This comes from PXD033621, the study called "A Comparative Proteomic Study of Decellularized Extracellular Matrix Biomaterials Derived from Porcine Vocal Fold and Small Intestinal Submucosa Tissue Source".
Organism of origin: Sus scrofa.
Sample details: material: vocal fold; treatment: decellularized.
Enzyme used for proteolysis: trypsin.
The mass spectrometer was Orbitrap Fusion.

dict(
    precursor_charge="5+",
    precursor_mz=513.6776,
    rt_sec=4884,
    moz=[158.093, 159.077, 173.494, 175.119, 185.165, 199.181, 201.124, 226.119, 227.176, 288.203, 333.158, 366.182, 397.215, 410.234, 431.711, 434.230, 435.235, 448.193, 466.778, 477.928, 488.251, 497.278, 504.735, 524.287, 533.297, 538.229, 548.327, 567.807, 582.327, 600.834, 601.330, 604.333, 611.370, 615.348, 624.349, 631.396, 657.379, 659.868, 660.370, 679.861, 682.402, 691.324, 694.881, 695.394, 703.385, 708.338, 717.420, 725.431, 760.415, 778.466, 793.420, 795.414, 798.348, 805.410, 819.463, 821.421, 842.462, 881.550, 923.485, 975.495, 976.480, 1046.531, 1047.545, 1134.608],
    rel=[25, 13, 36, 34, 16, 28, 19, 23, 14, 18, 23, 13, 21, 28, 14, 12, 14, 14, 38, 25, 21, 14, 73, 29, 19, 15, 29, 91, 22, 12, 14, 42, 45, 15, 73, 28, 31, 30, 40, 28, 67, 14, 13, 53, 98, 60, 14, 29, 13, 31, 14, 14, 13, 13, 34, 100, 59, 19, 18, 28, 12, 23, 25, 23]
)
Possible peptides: {"AVGHLDDLPGALSALSDLHAHK(cm)LR": "70%"}
Observed mass: 2563.352 Da
Assigned peaks: 821.42 b8, 703.39 y12^2+, 567.81 y9^2+, 624.35 y10^2+, 682.40 y5, 708.34 b7, 611.37 y4, 660.37 y11^2+ isotope, 466.78 y7^2+, 819.46 y6, 175.12 y1, 659.87 y11^2+, 524.29 y8^2+, 975.50 b10, 410.23 y6^2+, 158.09 y1-NH3, 1046.53 b11, 1134.61 y9, 226.12 int PGA, 488.25 b10^2+, 201.12 int LS, 288.20 y2, 615.35 y10-H2O^2+, 793.42 a8, 497.28 int PGALSA, 159.08 int SA, 366.18 int HLD